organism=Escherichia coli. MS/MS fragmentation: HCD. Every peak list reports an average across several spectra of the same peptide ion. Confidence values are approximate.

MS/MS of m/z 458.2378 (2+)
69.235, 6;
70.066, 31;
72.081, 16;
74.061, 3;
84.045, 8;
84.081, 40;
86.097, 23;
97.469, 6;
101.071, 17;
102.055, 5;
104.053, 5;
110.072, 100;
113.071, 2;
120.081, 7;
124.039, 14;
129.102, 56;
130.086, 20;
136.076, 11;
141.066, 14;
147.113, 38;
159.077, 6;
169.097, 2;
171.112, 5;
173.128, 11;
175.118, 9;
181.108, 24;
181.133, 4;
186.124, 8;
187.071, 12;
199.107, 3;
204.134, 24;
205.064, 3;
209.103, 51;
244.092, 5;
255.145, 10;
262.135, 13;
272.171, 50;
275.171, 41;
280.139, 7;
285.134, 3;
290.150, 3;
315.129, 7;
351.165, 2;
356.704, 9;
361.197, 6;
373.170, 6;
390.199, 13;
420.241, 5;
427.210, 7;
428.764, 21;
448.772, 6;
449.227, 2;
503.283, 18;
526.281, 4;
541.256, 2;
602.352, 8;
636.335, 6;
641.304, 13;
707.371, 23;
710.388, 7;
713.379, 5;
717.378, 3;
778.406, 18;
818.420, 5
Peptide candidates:
1) HAAFVDAGK 99%
Modifications: none; Molecular formula: C41H62N12O12; Calculated monoisotopic mass: 914.4610 Da; Share of listed intensity explained: 60%; Bonds covered: 8 of 8; From protein: Tryptophanase (tnaA, P0A853); Protein's organism: Escherichia coli; Residues the ladder does not order: none
Peak labels:
mz,ion
110.072,imm H
129.102,y1-H2O
209.103,b2
275.171,y3
84.081,imm K-NH3
147.113,y1
204.134,y2
181.108,a2
707.371,y7
130.086,y1-NH3
778.406,y8
72.081,imm V
390.199,y4
641.304,b6
187.071,int DA
186.124,y2-H2O
280.139,b3
427.210,b4
120.081,imm F
159.077,int DA-CO
636.335,y6
373.170,y4-NH3
244.092,int DAG
526.281,b5
290.150,int AAF
449.227,prec-H2O²⁺